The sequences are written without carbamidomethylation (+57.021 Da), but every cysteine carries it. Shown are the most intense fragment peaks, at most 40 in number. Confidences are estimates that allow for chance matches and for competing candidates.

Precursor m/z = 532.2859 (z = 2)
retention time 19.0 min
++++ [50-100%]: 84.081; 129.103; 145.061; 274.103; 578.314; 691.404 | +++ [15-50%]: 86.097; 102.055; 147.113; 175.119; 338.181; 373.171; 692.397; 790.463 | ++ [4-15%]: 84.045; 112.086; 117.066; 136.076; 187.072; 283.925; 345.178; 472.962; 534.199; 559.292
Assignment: SGEVISSKEK
Certainty: 99%
Modifications: none
Molecular formula: C44H78N12O18
Mass error: +1.4 ppm
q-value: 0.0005
Source protein: Neurobeachin-like protein 2 (NBEAL2, Q6ZNJ1)
Protein positions: 157-166
Measured neutral mass: 1062.557 Da
Residues the ladder does not order: S1-G2, S6-E9
Labelled peaks: imm(E-H2O) at 84.05, imm(K-NH3) at 84.08, imm(L/I) at 86.10, imm(E) at 102.06, a(2) at 117.07, y(1)-H2O at 129.10, b(2) at 145.06, y(1) at 147.11, int. GE at 187.07, b(3) at 274.10, a(4) at 345.18, b(4) at 373.17, y(5) at 578.31, y(6) at 691.40, y(7) at 790.46

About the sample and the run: Sample organism: Homo sapiens. Sample conditions: strain: M9-ENL1; material: cell lysate; extract: neutravidin pull-down with biotinylated micheliolide probe. The protease used was trypsin. Instrument = Q Exactive Plus; fragmentation = HCD.